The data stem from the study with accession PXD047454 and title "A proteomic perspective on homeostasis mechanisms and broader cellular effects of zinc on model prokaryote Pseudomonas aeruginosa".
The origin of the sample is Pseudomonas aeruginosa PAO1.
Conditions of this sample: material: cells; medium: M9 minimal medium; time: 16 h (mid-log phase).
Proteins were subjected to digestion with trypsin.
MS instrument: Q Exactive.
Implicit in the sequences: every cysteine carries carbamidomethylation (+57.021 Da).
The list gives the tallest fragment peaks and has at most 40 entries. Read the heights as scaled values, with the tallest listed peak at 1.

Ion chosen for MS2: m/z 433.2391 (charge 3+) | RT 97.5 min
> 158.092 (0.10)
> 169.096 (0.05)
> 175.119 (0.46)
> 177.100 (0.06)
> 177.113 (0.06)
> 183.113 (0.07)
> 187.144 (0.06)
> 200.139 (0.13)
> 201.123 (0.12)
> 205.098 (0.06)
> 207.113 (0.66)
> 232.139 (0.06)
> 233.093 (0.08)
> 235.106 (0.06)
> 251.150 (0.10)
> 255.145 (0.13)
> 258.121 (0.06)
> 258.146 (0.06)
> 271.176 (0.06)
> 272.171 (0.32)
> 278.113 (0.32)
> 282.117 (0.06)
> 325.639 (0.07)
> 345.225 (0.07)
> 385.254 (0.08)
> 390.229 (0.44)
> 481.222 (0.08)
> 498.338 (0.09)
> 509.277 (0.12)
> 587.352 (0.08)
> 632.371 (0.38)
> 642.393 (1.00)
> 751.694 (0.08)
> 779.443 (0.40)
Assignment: GAYNLHGSLLPR, high
Chemical formula: C58H92N18O16 | Precursor mass error: +1.2 ppm | Protein: Bifunctional polymyxin resistance protein ArnA (arnA, Q9HY63) | Measured neutral mass: 1296.695 Da | Stretches of unproven order: G1-L5, G7-S8
Annotation:
158.092  y1-NH3
175.119  y1
183.113  int(SL-H2O)
201.123  int(SL)
207.113  int(AY-CO)
235.106  int(AY)
251.150  int(LH)
255.145  y2-NH3
258.146  int(GSL)
272.171  y2
278.113  int(YN)
282.117  int(HGS)
385.254  y3
390.229  y7²⁺
498.338  y4
642.393  y6
779.443  y7